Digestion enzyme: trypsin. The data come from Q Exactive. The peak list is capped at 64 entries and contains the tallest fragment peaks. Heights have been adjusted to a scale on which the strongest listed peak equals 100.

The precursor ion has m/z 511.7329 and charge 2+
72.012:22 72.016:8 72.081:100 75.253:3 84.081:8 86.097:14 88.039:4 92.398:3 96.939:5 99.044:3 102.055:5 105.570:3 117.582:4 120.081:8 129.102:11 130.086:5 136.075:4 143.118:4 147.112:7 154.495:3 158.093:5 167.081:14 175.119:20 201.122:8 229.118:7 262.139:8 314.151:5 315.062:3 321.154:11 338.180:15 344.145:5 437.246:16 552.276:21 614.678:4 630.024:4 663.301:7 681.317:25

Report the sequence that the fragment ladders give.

The precursor has m/z 511.7329 and charge 2+, which gives a neutral mass of 1021.451 Da.

y-ion series, C-terminus onward, starting at 19.018 (water plus a proton):
y1 175.119: +156.101 = R
y2 338.180: +163.061 = Y
y3 437.246: +99.066 = V
y4 552.276: +115.030 = D
y5 681.317: +129.041 = E
Spacing between the final y ion and MH+: 341.14 = a gap, not read here

Together the steps give [341.14]EDVYR, with each open stretch written as its mass.

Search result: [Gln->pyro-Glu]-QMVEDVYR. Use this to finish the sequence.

The gap of 341.14 is [Gln->pyro-Glu]-QMV, calculated 341.141.
Calculated mass 1021.454 Da; observed 1021.451 Da.

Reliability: 99%
Ions assigned: 175.119 = y1, 338.180 = y2, 437.246 = y3, 552.276 = y4, 681.317 = y5, 158.093 = y1-NH3, 321.154 = y2-NH3, 663.301 = y5-H2O, 314.151 = a3, 201.122 = int(VE-CO), 229.118 = int(VE), 344.145 = int(VED), 72.081 = imm(V), 88.039 = imm(D), 102.055 = imm(E), 136.075 = imm(Y)